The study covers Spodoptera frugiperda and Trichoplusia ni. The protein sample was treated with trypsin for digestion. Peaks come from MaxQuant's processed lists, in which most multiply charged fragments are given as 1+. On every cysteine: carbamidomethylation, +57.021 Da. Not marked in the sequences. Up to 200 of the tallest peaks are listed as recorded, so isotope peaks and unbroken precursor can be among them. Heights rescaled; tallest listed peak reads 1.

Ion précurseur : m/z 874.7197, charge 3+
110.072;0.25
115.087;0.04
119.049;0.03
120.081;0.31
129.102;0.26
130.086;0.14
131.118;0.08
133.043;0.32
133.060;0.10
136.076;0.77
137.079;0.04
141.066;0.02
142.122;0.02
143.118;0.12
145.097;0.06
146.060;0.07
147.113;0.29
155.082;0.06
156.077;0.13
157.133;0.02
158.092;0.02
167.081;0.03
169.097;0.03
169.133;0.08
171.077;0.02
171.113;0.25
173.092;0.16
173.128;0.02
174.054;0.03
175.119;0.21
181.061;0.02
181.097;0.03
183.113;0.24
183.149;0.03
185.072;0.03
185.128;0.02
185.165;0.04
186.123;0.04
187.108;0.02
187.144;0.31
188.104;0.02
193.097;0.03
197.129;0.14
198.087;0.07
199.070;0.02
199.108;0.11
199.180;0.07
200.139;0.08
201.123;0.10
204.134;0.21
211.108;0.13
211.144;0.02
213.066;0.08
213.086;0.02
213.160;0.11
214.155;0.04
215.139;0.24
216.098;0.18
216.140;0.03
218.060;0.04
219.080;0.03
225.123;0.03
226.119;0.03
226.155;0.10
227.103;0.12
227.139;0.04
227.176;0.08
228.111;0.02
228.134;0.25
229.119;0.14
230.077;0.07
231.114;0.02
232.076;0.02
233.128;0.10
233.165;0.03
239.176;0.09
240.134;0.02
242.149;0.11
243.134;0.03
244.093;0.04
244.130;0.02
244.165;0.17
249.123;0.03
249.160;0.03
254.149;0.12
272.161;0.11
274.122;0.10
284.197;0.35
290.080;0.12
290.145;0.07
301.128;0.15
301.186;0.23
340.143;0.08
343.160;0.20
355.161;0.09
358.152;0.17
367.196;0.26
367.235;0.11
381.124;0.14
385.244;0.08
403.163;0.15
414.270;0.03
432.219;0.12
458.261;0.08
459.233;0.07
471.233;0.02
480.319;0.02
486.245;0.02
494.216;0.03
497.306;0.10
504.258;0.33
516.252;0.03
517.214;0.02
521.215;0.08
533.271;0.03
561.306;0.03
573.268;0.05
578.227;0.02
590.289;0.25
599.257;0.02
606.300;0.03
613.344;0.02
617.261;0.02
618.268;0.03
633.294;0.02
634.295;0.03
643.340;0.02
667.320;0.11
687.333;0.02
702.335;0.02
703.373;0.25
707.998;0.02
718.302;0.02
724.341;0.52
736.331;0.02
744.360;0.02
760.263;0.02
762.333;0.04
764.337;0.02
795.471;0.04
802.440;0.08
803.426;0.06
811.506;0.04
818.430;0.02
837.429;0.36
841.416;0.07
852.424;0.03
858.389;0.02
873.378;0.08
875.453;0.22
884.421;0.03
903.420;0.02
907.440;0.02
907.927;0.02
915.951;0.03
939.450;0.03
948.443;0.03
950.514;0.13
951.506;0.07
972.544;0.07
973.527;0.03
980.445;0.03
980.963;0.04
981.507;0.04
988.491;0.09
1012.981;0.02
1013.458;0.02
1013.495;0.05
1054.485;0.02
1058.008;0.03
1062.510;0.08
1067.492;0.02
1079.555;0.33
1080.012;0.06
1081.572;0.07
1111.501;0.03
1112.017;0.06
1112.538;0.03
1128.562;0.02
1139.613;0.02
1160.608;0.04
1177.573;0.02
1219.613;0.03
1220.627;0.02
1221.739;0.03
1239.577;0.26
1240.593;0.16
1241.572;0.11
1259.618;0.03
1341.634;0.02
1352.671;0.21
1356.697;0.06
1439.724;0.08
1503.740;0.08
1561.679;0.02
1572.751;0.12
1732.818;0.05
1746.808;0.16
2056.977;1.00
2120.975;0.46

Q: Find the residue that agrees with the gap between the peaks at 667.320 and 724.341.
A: Gap 57.021: glycine (G), residue mass 57.021.

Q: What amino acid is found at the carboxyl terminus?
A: It is lysine (K).

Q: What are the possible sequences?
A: LNDCTNTACGYICELLGYHYGK [0.99]

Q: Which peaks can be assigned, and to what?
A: 110.072 (imm. H), 129.102 (y1-H2O), 130.086 (y1-NH3), 133.043 (imm. C(cam)), 136.076 (imm. Y), 137.079 (imm. Y M+1), 147.113 (y1), 186.123 (y2-H2O), 187.108 (y2-NH3), 200.139 (a2), 204.134 (y2), 211.108 (b2-NH3), 228.134 (b2), 284.197 (int LLG), 343.160 (b3), 358.152 (int GYH), 367.196 (y3), 381.124 (int CGY), 403.163 (int ICE), 471.233 (int LGYH), 486.245 (y4-H2O), 504.258 (y4), 516.252 (int ICEL), 521.215 (int GYHY), 667.320 (y5), 724.341 (y6), 837.429 (y7), 858.389 (y14-NH3(2+)), 950.514 (y8), 1062.510 (y9-NH3), 1079.555 (y9), 1239.577 (y10), 1352.671 (y11), 1572.751 (y13)

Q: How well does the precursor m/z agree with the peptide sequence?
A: Theoretical m/z 874.7189; mass error +0.9 ppm.

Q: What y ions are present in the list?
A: y1, y2, y3, y4, y5, y6, y7, y8, y9, y10, y11 and y13.